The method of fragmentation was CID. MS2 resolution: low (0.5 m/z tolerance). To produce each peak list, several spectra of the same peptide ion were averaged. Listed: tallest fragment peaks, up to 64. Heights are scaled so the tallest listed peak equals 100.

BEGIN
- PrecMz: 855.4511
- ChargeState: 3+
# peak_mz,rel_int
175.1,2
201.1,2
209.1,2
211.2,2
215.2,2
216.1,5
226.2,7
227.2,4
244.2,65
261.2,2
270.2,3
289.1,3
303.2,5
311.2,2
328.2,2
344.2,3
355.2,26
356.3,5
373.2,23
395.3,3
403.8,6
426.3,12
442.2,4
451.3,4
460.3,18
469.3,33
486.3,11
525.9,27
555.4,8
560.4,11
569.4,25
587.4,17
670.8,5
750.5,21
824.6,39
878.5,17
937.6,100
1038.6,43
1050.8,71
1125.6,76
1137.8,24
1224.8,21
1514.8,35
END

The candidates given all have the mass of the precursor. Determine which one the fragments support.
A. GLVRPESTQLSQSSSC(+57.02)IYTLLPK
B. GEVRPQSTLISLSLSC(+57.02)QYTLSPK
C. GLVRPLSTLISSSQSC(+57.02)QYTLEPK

Result: C, GLVRPLSTLISSSQSC(+57.02)QYTLEPK. Matched b and y ion counts: 3 for A, 3 for B and 20 for C.

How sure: 99%
Annotated peaks:
mz,ion
226.2,y2-H2O
244.2,y2
270.2,b3
355.2,y3-H2O
373.2,y3
426.3,b4
460.3,b9-H2O^2
469.3,b9^2 or y4-NH3
486.3,y4
525.9,b10^2
560.4,b11-H2O^2
569.4,b11^2 or y5-H2O
587.4,y5
670.8,y11^2
750.5,y6
824.6,b8
878.5,y7
937.6,b9
1038.6,y8
1050.8,b10
1125.6,y9
1137.8,b11
1224.8,b12
1514.8,y13